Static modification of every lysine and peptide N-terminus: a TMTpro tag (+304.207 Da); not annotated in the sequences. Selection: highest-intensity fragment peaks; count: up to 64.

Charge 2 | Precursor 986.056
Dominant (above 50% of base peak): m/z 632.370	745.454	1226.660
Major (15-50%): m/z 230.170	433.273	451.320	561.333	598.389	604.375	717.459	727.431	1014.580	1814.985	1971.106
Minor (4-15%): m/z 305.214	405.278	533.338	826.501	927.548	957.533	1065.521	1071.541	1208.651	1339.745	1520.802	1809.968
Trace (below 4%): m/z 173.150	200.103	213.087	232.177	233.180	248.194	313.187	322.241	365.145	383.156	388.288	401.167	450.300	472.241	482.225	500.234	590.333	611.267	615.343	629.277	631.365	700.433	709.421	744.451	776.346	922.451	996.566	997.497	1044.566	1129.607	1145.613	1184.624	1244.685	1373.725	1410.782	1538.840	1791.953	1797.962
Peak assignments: 632.370 b3, 745.454 b4, 1226.660 y8, 561.333 b2, 433.273 b1, 598.389 y2, 451.320 y1, 727.431 y3, 717.459 a4, 1014.580 y6, 1971.106 prec, 604.375 a3, 305.214 tag ion, 957.533 b6, 826.501 y4, 1208.651 y8-H2O, 405.278 a1, 927.548 y5, 533.338 a2, 1339.745 y9, 1520.802 b11, 629.277 PDSTVE internal, 1373.725 b10, 1129.607 y7, 1410.782 y10, 709.421 y3-H2O, 213.087 PD internal, 615.343 b3-NH3, 1145.613 b8, 1244.685 b9, 401.167 PDST internal, 1044.566 b7, 996.566 y6-H2O, 1538.840 y11, 313.187 QAI internal, 500.234 PDSTV internal, 200.103 QA internal
Best match: QQAIPDSTVEFK
ID confidence: 99%
Not ruled out: -
Chemical formula: C76[13C]14H145N17[15N]4O27
Bonds covered: 11 of 11
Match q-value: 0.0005
Taxon: Homo sapiens
Observed mass: 1970.097 Da

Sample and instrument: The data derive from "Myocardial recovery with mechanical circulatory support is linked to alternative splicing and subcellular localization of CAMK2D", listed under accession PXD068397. Biological source: Homo sapiens. Digested with trypsin. MS/MS acquired on Q Exactive HF-X. Fragment m/z values are singly charged equivalents where a charge could be assigned, and as recorded otherwise.